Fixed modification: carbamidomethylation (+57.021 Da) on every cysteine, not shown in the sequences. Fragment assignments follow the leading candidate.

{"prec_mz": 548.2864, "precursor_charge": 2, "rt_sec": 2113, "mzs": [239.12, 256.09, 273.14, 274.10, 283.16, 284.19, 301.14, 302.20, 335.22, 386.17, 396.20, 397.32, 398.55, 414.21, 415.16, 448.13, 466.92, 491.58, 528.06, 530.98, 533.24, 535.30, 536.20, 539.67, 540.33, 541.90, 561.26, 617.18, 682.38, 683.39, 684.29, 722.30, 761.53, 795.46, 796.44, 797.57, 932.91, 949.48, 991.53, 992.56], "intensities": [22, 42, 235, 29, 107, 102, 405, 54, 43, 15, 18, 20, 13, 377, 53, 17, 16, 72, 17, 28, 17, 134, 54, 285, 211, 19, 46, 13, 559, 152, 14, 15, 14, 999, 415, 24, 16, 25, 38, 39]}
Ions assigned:
335.22	y3+
535.30	y5+
682.38	y6+
795.46	y7+
301.14	b2+
414.21	b3+
561.26	b4+
949.48	b8+
283.16	b2-H2O+
396.20	b3-H2O+
397.32	b3-NH3+
273.14	a2+
415.16	b3+ M+1
536.20	y5+ M+1
683.39	y6+ M+1
796.44	y7+ M+1
Putative peptide: NWLFSLGMK
P(correct): 0.99
Formula: C52H78N12O12S; Explained intensity: 76%; Cleavages seen: 5 of 8; Source protein: Glycine--tRNA ligase (glyQS, A0AAC9QTM0); Location: 247-255; Species: Eubacterium limosum; Order not fixed by the main ion series: N1-W2, S5-L6, G7-M8

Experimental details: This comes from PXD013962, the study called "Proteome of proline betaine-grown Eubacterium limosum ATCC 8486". Organism: Eubacterium limosum. The sample: strain: ATCC 8486; material: cells; medium: defined medium with 50 mM proline betaine; treatment: growth substrate proline betaine. The proteins had been digested by trypsin. Measured on Orbitrap Fusion. Expect fragment mass errors of up to 0.5 m/z.